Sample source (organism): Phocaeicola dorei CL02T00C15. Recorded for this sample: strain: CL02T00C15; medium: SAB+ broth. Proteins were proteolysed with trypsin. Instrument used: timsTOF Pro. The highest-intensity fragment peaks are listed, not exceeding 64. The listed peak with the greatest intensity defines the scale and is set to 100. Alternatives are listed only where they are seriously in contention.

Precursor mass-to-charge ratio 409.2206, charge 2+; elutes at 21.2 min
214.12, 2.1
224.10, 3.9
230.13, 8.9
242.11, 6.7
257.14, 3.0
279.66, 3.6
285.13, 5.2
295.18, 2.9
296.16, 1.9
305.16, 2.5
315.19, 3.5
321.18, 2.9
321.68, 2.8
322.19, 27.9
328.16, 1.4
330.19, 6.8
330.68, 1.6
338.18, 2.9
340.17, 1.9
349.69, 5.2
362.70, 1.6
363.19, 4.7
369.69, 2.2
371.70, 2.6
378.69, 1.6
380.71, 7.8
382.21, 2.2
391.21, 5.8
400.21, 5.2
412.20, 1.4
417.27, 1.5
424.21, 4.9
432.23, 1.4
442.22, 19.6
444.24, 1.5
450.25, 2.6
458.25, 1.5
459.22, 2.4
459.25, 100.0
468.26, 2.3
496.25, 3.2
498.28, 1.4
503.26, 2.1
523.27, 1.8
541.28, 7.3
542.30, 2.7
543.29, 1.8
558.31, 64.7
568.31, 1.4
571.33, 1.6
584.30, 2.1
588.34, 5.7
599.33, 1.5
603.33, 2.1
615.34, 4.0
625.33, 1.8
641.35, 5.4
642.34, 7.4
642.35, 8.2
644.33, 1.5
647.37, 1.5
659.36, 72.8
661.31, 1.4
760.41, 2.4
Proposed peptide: GTTVHFR
Posterior probability: 99%
Molecular formula: C36H56N12O10
Monoisotopic mass: 816.4242 Da
Intensity explained: 76%
Cleavages seen: 5 of 6
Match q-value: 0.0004
Observed mass: 816.427 Da
Residues the ladder does not order: F6-R7
Annotation: 459.25 y3+; 659.36 y5+; 558.31 y4+; 322.19 y2+; 442.22 y3-NH3+; 380.71 y6++; 642.34 y5-NH3+; 541.28 y4-NH3+; 330.19 y5++; 242.11 b3-H2O+; 641.35 y5-H2O+; 400.21 parent-H2O++; 285.13 internal-HF; 279.66 y4++; 496.25 b5+; 257.14 internal-HF-CO; 321.18 y5-H2O++; 338.18 internal-TVH; 371.70 y6-H2O++; 760.41 y6+; 468.26 a5+